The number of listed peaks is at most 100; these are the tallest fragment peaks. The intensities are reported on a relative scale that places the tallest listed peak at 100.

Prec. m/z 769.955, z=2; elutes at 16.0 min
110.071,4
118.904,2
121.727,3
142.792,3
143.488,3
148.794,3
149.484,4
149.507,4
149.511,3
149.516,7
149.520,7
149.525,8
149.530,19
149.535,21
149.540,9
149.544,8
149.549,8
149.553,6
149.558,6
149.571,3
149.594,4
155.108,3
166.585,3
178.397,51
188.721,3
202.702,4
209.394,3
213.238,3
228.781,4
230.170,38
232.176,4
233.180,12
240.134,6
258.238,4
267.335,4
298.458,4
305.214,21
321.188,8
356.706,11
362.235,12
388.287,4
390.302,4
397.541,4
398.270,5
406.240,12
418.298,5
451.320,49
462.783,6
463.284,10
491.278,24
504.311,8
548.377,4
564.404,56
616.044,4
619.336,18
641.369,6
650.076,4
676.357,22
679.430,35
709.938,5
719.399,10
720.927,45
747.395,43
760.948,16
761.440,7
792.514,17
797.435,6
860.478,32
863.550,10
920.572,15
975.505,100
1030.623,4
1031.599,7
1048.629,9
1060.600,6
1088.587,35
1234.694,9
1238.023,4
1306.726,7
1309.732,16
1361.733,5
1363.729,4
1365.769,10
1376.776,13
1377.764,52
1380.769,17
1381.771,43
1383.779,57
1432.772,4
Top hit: (tmtpro)-GEQGAIDIK(tmtpro) [99%]
Mods: a TMTpro tag on the N-terminus and a TMTpro tag on K9
Calculated monoisotopic mass: 1537.8961 Da
Matched intensity: 46%
Cleavages seen: 8 of 8
Protein match: Small ribosomal subunit protein mS35 (RSM24, Q03976)
Taxon: Saccharomyces cerevisiae
Order not fixed by the main ion series: none
Peaks accounted for: b(7) (975.505); y(2) (564.404); y(1) (451.320); b(5) (747.395); b(8) (1088.587); y(3) (679.430); b(6) (860.478); b(2) (491.278); b(4) (676.357); cleaved tag (305.214); b(3) (619.336); y(4) (792.514); prec-18(2+) (760.948); y(6) (920.572); b(1) (362.235); a(2) (463.284); a(5) (719.399); y(5) (863.550); y(7) (1048.629); y(7)-17 (1031.599); prec-17(2+) (761.440); a(8) (1060.600); y(7)-18 (1030.623)

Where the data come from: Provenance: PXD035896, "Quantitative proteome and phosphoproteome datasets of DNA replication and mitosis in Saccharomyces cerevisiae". The sample was prepared from Saccharomyces cerevisiae. Sample conditions: strain: W303; material: cells; genotype: wild type; medium: YEPD (yeast extract, peptone, glucose); method: TMT isobaric labelling. Peptides were produced with trypsin as the protease. Fragmentation mode: HCD.